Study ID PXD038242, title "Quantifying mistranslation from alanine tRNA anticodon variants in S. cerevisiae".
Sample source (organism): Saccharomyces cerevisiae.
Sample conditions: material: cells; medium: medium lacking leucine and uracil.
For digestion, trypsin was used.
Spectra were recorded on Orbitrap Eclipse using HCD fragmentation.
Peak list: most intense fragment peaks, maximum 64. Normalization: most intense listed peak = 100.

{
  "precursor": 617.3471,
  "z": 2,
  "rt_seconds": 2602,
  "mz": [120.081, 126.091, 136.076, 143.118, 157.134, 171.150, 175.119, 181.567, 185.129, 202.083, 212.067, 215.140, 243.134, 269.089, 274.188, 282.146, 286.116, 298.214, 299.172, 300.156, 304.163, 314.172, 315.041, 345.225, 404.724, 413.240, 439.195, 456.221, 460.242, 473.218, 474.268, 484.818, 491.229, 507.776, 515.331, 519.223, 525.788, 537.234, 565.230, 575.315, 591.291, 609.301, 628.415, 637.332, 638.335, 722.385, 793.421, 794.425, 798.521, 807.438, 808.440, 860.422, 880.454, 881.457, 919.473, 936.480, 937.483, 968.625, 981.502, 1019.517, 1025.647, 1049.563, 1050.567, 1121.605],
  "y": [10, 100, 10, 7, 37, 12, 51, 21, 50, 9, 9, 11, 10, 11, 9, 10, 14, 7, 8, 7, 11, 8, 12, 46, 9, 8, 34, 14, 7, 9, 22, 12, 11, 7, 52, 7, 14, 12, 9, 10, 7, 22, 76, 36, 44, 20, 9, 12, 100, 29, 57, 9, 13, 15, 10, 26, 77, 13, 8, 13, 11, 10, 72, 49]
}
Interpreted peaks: 175.119 y1 +R, 304.163 y2 +E, 474.268 y3 +K(ac), 637.332 y4 +Y, 807.438 y5 +K(ac), 936.480 y6 +E, 1049.563 y7 +L, 185.129 b2 +IA, 298.214 b3 +L, 157.134 a2, 126.091 immonium K(ac)-NH3, 136.076 immonium Y, 143.118 immonium K(ac)
Best hit: IALEK(ac)YK(ac)ER
How sure: 90%
Elemental formula: C56H92N14O17 | Calculated monoisotopic mass: 1232.6765 Da | Intensity explained: 27% | Cleavages seen: 7 of 8